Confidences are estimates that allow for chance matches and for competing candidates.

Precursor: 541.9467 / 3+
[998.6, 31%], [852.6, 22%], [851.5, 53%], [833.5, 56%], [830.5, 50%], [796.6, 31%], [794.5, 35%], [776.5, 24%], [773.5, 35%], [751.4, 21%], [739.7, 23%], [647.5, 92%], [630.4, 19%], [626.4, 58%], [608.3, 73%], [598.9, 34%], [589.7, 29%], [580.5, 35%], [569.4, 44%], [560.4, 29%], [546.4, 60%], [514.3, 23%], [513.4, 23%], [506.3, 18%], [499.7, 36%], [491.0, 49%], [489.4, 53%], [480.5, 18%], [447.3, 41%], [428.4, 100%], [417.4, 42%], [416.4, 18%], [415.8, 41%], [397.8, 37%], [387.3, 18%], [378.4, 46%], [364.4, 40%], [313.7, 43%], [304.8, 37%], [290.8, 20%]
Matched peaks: 447.3 (y3 +NWK), 546.4 (y4 +V), 647.5 (y5 +T), 794.5 (y6 +F), 397.8 (y6(2+)), 851.5 (y7 +G), 998.6 (y8 +F), 499.7 (y8(2+)), 598.9 (y10(2+) +PT), 428.4 (b3 +[Acetyl]-RTQ), 626.4 (b5 +PT), 313.7 (b5(2+)), 773.5 (b6 +F), 387.3 (b6(2+)), 830.5 (b7 +G), 415.8 (b7(2+)), 489.4 (b8(2+) +F), 589.7 (b10(2+) +TV), 739.7 (b12(2+) +NW), 630.4 (y5-17), 776.5 (y6-18), 480.5 (b8-18(2+)), 852.6 (y7 13C)
Candidate: [Acetyl]-RTQPTFGFTVNWK (favoured)
Neutral mass: 1622.818 Da

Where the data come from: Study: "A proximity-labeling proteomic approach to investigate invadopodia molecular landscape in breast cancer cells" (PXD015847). Organism(s): Homo sapiens. Protease: trypsin. Spectra were acquired on LTQ Orbitrap Velos. Fragment tolerance: 0.5 m/z.